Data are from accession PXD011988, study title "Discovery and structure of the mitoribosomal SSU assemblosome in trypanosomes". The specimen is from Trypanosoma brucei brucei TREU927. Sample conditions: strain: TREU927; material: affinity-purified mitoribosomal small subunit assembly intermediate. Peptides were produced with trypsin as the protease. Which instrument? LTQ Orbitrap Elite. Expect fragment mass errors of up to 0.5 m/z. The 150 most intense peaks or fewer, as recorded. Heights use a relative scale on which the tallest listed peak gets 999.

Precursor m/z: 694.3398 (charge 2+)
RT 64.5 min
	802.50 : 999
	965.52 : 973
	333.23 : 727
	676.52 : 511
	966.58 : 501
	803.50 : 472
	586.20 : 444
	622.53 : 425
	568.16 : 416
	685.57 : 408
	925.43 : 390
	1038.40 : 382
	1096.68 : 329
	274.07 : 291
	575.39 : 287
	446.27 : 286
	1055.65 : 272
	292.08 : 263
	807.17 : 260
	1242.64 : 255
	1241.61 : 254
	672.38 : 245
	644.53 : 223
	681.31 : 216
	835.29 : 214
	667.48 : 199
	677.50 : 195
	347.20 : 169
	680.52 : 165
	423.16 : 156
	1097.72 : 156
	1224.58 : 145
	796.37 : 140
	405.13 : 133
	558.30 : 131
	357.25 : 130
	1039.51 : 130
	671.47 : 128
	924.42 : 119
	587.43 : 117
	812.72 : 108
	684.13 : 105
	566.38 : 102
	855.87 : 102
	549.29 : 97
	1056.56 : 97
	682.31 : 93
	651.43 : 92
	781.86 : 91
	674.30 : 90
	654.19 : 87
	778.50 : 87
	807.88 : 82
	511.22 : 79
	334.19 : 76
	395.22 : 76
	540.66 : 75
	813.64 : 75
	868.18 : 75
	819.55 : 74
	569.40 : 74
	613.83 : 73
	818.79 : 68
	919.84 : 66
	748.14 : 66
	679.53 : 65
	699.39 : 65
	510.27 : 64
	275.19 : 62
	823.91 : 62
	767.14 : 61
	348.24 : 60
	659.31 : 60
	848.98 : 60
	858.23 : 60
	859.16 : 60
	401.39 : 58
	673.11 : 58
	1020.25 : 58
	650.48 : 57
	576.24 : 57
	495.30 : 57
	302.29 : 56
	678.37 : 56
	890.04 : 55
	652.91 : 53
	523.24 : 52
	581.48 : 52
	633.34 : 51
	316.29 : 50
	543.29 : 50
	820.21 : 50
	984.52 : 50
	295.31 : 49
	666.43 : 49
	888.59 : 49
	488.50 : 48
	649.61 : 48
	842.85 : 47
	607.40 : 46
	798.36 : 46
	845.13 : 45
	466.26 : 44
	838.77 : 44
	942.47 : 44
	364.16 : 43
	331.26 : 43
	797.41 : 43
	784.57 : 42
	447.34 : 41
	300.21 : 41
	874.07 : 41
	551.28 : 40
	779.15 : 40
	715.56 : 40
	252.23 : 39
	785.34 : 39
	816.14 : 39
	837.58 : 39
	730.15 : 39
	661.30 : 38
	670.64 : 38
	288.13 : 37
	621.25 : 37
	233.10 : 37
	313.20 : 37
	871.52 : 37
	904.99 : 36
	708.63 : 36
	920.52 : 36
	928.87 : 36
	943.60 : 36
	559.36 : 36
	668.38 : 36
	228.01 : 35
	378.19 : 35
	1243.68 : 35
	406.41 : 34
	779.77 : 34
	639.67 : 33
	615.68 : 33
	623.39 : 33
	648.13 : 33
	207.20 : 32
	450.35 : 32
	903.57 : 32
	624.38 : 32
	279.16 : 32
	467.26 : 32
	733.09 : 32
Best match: GSFMYLNELWK
Confidence in the match: confident
Other contenders: -
Chemical formula: C66H94N14O17S
Calculated mass: 1386.6642 Da
Explained intensity: 51%
Bonds covered: 9 of 10
Protein match: Ribosomal protein L15 (Tb09.244.2720, Q38CY7)
Residues: 19-29
Species: Trypanosoma brucei
Identified fragments:
y2: 333.23
y3: 446.27
y4: 575.39
y6: 802.50
y7: 965.52
y8: 1096.68
y9++: 622.53
b3: 292.08
b4: 423.16
b5: 586.20
b6: 699.39
b8: 942.47
b9: 1055.65
b10: 1241.61
y5-NH3: 672.38
b3-H2O: 274.07
b4-H2O: 405.13
b6-H2O: 681.31
b7-NH3: 796.37
b8-H2O: 924.42
b8-NH3: 925.43
b10-NH3: 1224.58
a4: 395.22
y4-NH3 or a5: 558.30
precursor-H2O++: 685.57
y3 isotope: 447.34
y4 isotope: 576.24
b6-H2O isotope: 682.31
b7-NH3 isotope: 797.41
y6 isotope: 803.50
y7 isotope: 966.58
b9 isotope: 1056.56
y8 isotope: 1097.72